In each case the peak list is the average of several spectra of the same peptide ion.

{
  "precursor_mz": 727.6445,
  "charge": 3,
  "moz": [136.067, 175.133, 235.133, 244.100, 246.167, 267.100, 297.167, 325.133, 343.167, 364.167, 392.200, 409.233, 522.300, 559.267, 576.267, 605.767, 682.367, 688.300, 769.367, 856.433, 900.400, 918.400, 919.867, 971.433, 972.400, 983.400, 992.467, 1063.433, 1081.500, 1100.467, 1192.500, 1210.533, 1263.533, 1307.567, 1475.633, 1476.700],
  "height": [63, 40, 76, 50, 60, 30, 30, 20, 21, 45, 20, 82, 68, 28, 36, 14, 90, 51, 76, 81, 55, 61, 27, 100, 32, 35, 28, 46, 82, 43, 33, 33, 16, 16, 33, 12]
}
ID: ENVPHEPDYEDSSC(+57.02)LYAR (99%)
Explained intensity: 75%
Source protein: Phosphatase and actin regulator 1 (Phactr1, P62024)
Peaks accounted for: b2 (244.100), y2 (246.167), b3 (343.167), PHE internal (364.167), y3-NH3 (392.200), y3 (409.233), y4 (522.300), b5-H2O (559.267), b10++ (605.767), y5 (682.367), b6-H2O (688.300), y6 (769.367), y7 (856.433), b8-H2O (900.400), b8 (918.400), y15++ (919.867), y8 (971.433), b9-H2O (1063.433), b9 (1081.500), y9 (1100.467), b10-H2O (1192.500), b10 (1210.533), y10 (1263.533), b11-H2O (1307.567), y12 (1475.633)

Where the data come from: The material is from Rattus norvegicus. Tandem mass spectra were obtained by CID.